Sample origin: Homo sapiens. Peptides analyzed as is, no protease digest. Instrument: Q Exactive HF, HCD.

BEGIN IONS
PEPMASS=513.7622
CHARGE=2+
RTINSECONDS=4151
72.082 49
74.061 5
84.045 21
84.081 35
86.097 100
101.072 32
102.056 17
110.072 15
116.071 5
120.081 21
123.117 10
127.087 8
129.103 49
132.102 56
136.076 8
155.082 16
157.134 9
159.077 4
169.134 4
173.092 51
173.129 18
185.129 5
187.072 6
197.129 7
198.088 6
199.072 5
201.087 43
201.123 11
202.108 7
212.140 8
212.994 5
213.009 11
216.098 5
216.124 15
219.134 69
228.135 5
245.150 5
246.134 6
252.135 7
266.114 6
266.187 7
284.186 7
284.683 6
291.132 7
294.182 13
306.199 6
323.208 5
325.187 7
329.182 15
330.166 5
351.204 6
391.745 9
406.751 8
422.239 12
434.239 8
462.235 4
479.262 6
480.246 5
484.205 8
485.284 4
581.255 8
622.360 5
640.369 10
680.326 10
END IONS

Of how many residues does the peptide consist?
Residues: 10.

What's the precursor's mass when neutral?
1025.510 Da, which is the difference m/z − 1.00728 multiplied by 2.

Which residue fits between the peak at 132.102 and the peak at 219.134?
Gap of 87.032 observed, consistent with residue mass 87.032 for serine (S).

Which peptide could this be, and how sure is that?
AEEGPPVQSL, confident

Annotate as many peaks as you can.
y1 (132.102), y2 (219.134), y6 (640.369), b2 (201.087), b5 (484.205), b6 (581.255), b7 (680.326), y2-H2O (201.123), y3-H2O (329.182), y3-NH3 (330.166), y6-H2O (622.360), a2 (173.092), internal GP-CO (127.087), internal GP (155.082), internal EG-CO (159.077), internal PV-CO (169.134), internal EG (187.072), internal PV (197.129), internal QS-H2O (198.088), internal QS (216.098), internal VQ (228.135), internal GPP (252.135), internal PPV (294.182), internal PVQ (325.187), internal GPPV (351.204), internal PPVQ (422.239), V immonium (72.082), E-H2O immonium (84.045), L/I immonium (86.097), Q immonium (101.072), E immonium (102.056)

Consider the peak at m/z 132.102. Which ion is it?
The ion at m/z 132.102 is y1, corresponding to the last residue (L), charge 1+.